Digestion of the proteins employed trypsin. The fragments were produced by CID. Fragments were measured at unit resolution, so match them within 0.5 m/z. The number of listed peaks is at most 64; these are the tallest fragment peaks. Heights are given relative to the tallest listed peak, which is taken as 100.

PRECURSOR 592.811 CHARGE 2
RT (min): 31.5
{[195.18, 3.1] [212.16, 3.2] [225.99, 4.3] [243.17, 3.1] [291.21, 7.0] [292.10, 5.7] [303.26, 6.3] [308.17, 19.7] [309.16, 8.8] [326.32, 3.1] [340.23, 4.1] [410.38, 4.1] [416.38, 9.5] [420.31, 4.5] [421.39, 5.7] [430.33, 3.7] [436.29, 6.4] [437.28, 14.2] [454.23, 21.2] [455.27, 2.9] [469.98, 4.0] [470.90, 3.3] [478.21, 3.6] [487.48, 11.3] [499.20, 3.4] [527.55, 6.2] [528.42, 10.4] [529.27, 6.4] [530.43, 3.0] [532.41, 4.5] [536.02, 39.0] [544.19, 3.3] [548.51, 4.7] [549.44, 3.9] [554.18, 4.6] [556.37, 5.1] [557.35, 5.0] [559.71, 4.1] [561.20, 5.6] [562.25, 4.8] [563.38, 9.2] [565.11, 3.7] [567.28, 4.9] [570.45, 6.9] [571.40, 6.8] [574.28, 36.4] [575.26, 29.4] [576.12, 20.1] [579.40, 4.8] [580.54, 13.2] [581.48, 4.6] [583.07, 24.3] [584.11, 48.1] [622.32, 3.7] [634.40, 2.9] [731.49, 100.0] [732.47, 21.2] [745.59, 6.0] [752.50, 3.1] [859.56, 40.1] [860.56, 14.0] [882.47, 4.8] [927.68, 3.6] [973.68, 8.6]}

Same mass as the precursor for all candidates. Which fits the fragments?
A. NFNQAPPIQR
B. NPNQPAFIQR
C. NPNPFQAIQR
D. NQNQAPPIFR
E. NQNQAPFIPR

B fits best. Matched b and y ions: 5 for A, 15 for B, 12 for C, 4 for D and 4 for E.

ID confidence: 99%
Annotated peaks:
m/z 731.49: y6
m/z 584.11: precursor-H2O^2
m/z 859.56: y7
m/z 536.02: y9^2
m/z 732.47: y6 iso1
m/z 454.23: b4
m/z 308.17: b3-H2O
m/z 437.28: b4-NH3
m/z 860.56: y7 iso1
m/z 487.48: y8^2
m/z 416.38: y3
m/z 563.38: y4
m/z 973.68: y8
m/z 436.29: b4-H2O
m/z 303.26: y2
m/z 882.47: b8
m/z 622.32: b6
m/z 430.33: y7^2
m/z 212.16: b2
m/z 195.18: b2-NH3
m/z 326.32: b3
m/z 752.50: b7-NH3
m/z 634.40: y5
m/z 455.27: b4 iso1